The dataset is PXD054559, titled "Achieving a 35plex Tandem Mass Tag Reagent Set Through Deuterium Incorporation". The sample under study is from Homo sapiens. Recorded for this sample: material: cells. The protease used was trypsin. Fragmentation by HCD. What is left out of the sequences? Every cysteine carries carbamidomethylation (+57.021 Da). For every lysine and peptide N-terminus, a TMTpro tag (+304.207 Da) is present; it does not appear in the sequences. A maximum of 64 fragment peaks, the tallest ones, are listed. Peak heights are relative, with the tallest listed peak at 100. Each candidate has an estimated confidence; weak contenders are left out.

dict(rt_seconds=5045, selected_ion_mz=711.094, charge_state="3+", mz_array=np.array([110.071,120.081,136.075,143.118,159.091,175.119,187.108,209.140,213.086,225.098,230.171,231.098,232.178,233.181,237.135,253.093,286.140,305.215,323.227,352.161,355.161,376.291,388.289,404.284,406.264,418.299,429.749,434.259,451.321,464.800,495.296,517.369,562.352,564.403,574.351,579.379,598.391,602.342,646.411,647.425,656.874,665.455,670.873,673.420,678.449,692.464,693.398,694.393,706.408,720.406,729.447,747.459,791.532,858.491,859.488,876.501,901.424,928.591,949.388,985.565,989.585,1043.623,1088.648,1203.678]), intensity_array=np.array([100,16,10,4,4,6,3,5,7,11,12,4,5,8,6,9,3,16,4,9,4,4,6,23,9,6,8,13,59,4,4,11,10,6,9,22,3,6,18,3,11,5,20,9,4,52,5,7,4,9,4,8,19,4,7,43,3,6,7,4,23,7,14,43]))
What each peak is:
mz,ion
451.321,y1 +K
579.379,y2 +Q
692.464,y3 +L
791.532,y4 +V
928.591,y5 +H
464.800,y5++
1043.623,y6 +D
404.284,b1 +V
517.369,b2 +L
646.411,b3 +E
747.459,b4 +T
876.501,b5 +E
989.585,b6 +L
1088.648,b7 +V
1203.678,b8 +D
670.873,b9++ +H
720.406,b10++ +V
562.352,y2-NH3
729.447,b4-H2O
858.491,b5-H2O
376.291,a1
209.140,internal HV-CO
213.086,internal ET-H2O
225.098,internal DH-CO
231.098,internal ET
237.135,internal HV
253.093,internal DH
352.161,internal VDH
110.071,imm H
305.215,intact tag
Putative peptide: VLETELVDHVLQK - 99%
Formula: C84[13C]14H165N19[15N]4O28
Theoretical neutral mass: 2130.2546 Da
Intensity explained: 72%
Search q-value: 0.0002
Protein match: eIF-2-alpha kinase GCN2 (EIF2AK4, Q9P2K8)
Position in protein: 1477-1489